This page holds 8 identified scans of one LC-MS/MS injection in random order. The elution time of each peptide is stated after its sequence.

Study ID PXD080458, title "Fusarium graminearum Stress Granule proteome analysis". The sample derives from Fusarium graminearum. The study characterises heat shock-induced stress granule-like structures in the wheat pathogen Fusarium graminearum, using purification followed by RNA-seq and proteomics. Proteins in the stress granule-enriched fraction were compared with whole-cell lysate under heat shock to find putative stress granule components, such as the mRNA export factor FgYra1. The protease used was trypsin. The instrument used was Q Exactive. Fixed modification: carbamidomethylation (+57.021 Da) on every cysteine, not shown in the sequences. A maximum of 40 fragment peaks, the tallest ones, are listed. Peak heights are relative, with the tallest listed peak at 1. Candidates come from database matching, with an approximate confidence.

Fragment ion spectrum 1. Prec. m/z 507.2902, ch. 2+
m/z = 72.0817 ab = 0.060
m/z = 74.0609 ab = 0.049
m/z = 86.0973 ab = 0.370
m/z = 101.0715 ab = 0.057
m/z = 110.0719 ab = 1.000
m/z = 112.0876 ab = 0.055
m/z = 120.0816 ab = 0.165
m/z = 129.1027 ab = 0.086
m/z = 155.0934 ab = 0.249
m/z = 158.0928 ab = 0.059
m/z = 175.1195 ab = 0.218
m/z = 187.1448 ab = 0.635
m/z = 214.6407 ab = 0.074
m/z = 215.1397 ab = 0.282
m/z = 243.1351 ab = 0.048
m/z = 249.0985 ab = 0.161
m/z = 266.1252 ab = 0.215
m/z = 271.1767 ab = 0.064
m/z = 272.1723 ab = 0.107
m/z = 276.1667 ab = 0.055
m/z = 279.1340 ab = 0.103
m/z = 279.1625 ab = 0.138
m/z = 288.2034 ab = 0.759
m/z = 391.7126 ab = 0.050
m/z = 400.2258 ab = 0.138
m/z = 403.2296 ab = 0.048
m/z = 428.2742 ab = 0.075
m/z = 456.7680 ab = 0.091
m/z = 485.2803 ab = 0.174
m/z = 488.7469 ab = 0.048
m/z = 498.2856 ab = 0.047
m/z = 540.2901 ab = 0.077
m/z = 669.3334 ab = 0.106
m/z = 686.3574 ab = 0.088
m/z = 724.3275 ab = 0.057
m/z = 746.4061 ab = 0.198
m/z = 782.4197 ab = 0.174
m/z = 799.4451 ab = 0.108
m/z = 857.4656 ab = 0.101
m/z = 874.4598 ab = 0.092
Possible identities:
#1 TLLEERPR, very strong
Fragment ions:
ion	m/z
a2	187.14
L/I immonium	86.10
b2	215.14
y1	175.12
y6-NH3	782.42
y6++	400.23
y4++	279.16
y6	799.45
y2	272.17
y5-NH3	669.33
y7++	456.77
y5	686.36
y4-NH3	540.29
y3	428.27
y1-NH3	158.09
R-NH3 immonium	112.09
y6-NH3++	391.71
a1	74.06
int LE	243.14
parent-H2O++	498.29
Probably mixed in: HQTLEDLR (2+), giving b2 266.13, y2 288.20, y3 403.23, b6 724.33, y6 746.41, y7 874.46
Eluted at 22.0 min

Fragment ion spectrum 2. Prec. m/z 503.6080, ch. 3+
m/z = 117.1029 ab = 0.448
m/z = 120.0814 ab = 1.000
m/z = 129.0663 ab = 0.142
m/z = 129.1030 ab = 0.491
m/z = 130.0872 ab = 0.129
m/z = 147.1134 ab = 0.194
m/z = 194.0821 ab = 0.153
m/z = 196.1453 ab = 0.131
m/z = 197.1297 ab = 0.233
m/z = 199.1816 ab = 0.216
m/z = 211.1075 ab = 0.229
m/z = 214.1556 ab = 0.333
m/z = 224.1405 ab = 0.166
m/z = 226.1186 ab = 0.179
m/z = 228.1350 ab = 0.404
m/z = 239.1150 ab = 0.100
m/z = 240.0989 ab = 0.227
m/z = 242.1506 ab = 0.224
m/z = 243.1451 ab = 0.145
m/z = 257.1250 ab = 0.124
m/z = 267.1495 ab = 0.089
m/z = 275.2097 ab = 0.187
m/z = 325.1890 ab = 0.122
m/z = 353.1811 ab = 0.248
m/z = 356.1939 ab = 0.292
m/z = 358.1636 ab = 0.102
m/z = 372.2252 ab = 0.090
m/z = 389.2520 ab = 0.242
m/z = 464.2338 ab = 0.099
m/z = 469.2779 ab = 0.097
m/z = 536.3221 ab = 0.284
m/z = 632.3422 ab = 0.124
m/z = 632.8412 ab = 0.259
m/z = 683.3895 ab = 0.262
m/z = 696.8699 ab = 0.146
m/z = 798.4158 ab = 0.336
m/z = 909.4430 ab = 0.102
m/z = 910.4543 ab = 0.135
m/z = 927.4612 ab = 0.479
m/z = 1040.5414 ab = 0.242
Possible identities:
#1 VQQLIEDFFNKK, very strong
Fragment ions:
ion	m/z
F immonium	120.08
y1-H2O	129.10
y7	927.46
b2	228.14
y6	798.42
int QL-CO	214.16
b3	356.19
y4	536.32
y5	683.39
y3	389.25
y8	1040.54
b2-NH3	211.11
int QL	242.15
y1	147.11
y2	275.21
y11-NH3++	696.87
int NK	243.15
y1-NH3	130.09
int QQ	257.13
y10-H2O++	632.34
y7-H2O	909.44
int IED	358.16
y7++	464.23
b4	469.28
y3-NH3	372.23
Eluted at 50.2 min

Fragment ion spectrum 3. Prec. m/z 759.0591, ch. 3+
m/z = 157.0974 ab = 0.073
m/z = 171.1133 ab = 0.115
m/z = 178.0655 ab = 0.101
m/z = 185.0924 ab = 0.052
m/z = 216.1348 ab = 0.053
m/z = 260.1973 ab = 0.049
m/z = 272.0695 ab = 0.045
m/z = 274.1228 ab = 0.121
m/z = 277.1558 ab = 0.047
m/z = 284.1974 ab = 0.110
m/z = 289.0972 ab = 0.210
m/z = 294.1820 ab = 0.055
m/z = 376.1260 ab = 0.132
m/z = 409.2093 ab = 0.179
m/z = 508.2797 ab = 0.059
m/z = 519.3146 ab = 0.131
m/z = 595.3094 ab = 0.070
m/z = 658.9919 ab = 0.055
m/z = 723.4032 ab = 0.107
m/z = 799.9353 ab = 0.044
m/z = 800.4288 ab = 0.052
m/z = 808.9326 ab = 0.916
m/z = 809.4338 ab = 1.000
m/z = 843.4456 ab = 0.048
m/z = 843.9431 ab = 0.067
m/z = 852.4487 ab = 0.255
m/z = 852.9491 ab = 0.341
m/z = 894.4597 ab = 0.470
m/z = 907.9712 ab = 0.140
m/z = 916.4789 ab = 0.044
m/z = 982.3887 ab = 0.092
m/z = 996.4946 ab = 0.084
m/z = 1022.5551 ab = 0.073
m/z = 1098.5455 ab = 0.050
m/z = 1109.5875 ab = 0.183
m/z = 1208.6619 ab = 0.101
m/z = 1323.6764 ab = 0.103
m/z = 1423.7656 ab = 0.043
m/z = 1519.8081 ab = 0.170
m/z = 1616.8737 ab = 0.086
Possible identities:
#1 GIICQSPPVDVSKPYDASTLK, very strong
Fragment ions:
ion	m/z
y15++ isotope	809.43
y15++	808.93
y8	894.46
y16++ isotope	852.95
y16++	852.45
int CQ	289.10
y10	1109.59
int PPVD	409.21
y14	1519.81
y17-NH3++	907.97
y5	519.31
int IC	274.12
b2	171.11
b3	284.20
y12	1323.68
y11	1208.66
y18++	996.49
y9	1022.56
int SP-CO	157.10
int PPVDVS	595.31
y16-NH3++	843.94
int PPVDV	508.28
int PPV	294.18
int SK	216.13
int SP	185.09
y2	260.20
y16-H2O++	843.45
y15-H2O++	799.94
y17++	916.48
Eluted at 40.2 min

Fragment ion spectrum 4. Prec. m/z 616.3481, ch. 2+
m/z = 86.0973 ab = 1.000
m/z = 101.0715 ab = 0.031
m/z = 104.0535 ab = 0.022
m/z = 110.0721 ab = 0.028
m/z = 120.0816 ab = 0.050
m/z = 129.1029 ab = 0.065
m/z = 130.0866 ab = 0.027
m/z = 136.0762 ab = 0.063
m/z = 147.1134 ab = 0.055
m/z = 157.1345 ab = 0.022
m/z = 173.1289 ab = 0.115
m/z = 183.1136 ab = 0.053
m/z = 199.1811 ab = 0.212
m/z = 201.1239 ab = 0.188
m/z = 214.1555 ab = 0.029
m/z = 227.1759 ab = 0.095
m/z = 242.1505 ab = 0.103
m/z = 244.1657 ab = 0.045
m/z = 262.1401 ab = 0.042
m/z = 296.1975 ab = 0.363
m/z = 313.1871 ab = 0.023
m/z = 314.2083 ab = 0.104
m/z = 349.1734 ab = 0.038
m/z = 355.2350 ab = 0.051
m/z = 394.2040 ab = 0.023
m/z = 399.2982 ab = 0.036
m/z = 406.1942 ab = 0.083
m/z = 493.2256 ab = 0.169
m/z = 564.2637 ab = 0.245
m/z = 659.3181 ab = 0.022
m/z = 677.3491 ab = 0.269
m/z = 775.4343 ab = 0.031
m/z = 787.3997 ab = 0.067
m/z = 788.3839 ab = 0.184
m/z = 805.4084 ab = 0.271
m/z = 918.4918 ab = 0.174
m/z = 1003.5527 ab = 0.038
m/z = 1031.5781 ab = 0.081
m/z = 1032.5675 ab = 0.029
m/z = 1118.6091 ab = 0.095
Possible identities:
#1 LSLIQLASGSDK, very strong
Fragment ions:
ion	m/z
L/I immonium	86.10
b3-H2O	296.20
y8	805.41
y7	677.35
y6	564.26
int LI-CO	199.18
b2	201.12
y8-NH3	788.38
y9	918.49
y5	493.23
a2	173.13
b3	314.21
int IQ	242.15
y11	1118.61
int LI	227.18
y4	406.19
y10	1031.58
y8-H2O	787.40
y1-H2O	129.10
y1	147.11
b2-H2O	183.11
int LIQ	355.24
y2	262.14
y3	349.17
Q immonium	101.07
int IQ-CO	214.16
y1-NH3	130.09
int QLA	313.19
y8-H2O++	394.20
Eluted at 49.6 min

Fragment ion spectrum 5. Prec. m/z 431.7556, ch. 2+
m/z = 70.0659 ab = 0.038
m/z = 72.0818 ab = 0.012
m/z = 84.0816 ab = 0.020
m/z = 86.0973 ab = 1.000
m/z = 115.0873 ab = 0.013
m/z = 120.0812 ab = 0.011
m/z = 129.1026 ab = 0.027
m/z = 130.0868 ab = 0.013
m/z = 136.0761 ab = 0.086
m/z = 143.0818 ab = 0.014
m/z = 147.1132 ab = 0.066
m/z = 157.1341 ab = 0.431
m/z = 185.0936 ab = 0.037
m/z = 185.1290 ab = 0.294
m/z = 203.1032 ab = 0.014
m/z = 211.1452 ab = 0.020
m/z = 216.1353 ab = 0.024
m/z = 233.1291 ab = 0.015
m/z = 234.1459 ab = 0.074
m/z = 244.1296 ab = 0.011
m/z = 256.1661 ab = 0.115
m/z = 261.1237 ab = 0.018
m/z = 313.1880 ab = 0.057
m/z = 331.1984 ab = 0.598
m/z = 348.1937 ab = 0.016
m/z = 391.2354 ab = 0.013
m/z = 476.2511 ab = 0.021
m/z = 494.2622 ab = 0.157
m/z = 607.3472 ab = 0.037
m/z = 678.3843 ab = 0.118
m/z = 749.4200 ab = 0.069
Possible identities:
#1 LAALYPSK, very strong
Fragment ions:
ion	m/z
L/I immonium	86.10
y3	331.20
a2	157.13
b2	185.13
y4	494.26
y6	678.38
b3	256.17
Y immonium	136.08
y2	234.15
y7	749.42
y1	147.11
y3-H2O	313.19
P immonium	70.07
y5	607.35
int PS	185.09
y1-H2O	129.10
y2-H2O	216.14
y4-H2O	476.25
K-NH3 immonium	84.08
int YP	261.12
int ALY	348.19
int YP-CO	233.13
int AA	143.08
int AA-CO	115.09
y1-NH3	130.09
Eluted at 29.7 min

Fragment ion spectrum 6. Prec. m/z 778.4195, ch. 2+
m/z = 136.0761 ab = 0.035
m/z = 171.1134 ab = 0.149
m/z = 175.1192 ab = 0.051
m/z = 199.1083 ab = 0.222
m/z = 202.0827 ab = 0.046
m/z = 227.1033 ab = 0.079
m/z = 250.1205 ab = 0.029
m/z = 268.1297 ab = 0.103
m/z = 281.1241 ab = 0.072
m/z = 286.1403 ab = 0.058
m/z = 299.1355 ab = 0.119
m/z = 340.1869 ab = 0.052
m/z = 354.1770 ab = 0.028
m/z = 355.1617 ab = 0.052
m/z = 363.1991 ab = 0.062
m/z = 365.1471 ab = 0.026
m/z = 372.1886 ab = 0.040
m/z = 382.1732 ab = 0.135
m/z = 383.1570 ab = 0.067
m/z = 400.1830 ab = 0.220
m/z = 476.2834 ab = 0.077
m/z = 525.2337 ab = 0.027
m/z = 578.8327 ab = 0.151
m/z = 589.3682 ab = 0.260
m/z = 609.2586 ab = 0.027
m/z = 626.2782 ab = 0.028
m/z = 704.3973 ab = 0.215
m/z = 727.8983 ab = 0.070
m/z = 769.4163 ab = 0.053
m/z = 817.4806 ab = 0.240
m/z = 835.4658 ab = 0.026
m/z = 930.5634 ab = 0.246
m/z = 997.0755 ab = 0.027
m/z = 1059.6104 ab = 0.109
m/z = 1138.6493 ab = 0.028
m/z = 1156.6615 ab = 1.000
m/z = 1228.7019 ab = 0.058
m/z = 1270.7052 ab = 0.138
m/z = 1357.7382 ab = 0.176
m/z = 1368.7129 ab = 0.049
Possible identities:
#1 TPSNPELIDLITSR, very strong
Fragment ions:
ion	m/z
y10	1156.66
y5	589.37
y8	930.56
y7	817.48
b2	199.11
b4	400.18
y6	704.40
y12	1357.74
y10++	578.83
a2	171.11
y11	1270.71
b4-H2O	382.17
int PSN	299.14
y9	1059.61
b3-H2O	268.13
int PE	227.10
y4	476.28
int PSN-H2O	281.12
y13++	727.90
b4-NH3	383.16
y3	363.20
b3	286.14
parent-H2O++	769.42
int PEL	340.19
y1	175.12
int SN	202.08
a4	372.19
b6	626.28
y10-H2O	1138.65
int PSNPE	525.23
b6-NH3	609.26
Eluted at 55.0 min

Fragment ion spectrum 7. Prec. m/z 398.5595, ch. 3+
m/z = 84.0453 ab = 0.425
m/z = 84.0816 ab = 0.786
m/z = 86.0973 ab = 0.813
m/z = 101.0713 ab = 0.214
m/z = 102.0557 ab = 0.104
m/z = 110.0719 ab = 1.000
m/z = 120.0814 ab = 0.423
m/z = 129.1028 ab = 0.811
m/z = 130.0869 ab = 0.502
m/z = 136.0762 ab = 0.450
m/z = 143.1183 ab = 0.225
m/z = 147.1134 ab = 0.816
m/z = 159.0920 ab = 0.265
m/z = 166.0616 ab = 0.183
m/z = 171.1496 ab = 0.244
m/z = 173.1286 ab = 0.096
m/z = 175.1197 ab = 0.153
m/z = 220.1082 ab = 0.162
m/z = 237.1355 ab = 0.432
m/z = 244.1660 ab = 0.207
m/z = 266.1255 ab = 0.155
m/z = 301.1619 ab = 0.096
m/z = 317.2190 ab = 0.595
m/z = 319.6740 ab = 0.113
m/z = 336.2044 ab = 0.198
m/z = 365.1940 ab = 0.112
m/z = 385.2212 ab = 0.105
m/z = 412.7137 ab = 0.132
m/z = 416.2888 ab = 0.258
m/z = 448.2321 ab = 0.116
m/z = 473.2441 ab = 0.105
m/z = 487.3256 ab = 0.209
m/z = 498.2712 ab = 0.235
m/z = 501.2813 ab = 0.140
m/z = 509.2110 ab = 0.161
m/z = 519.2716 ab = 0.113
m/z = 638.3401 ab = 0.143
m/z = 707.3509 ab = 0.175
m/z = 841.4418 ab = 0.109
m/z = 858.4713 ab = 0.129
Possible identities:
#1 VVHQQDAVGLK, very strong
Fragment ions:
ion	m/z
H immonium	110.07
y1	147.11
L/I immonium	86.10
y1-H2O	129.10
K-NH3 immonium	84.08
y3	317.22
y1-NH3	130.09
int VH	237.14
Q-NH3 immonium	84.05
y4	416.29
a2	171.15
y9++	498.27
Q immonium	101.07
y5	487.33
y5++	244.17
b3	336.20
b6	707.35
int HQQD	509.21
int HQ	266.13
y8	858.47
int VHQ	365.19
y8-NH3	841.44
Eluted at 18.2 min

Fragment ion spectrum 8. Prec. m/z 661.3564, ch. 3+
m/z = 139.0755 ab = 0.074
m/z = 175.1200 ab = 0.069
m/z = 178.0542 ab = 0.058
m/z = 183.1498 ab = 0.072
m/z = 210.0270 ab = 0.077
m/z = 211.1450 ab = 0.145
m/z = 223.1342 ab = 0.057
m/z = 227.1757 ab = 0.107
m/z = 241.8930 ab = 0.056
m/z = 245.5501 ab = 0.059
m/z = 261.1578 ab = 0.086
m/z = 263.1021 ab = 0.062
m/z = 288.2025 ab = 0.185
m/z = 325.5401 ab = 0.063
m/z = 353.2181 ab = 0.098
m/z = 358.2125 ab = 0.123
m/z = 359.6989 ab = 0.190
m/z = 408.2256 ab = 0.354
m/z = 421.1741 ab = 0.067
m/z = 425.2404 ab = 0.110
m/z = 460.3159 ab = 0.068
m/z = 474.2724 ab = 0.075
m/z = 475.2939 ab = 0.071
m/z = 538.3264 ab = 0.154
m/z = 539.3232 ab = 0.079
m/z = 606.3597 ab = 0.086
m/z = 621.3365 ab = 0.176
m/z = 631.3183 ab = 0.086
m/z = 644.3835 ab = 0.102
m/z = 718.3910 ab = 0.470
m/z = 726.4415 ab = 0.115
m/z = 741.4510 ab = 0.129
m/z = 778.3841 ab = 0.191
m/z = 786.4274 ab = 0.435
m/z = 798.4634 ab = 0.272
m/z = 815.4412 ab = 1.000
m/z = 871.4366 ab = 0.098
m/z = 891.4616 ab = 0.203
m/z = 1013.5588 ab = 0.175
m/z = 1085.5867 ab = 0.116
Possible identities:
#1 YEQPIFIYIPPFGELR, strong
Fragment ions:
ion	m/z
y7	815.44
y6	718.39
y7++	408.23
b7	891.46
b6	778.38
y6++	359.70
y2	288.20
y5	621.34
int PI	211.15
int PIF	358.21
b5	631.32
y4	474.27
int PI-CO	183.15
y1	175.12
b3	421.17
Eluted at 72.9 min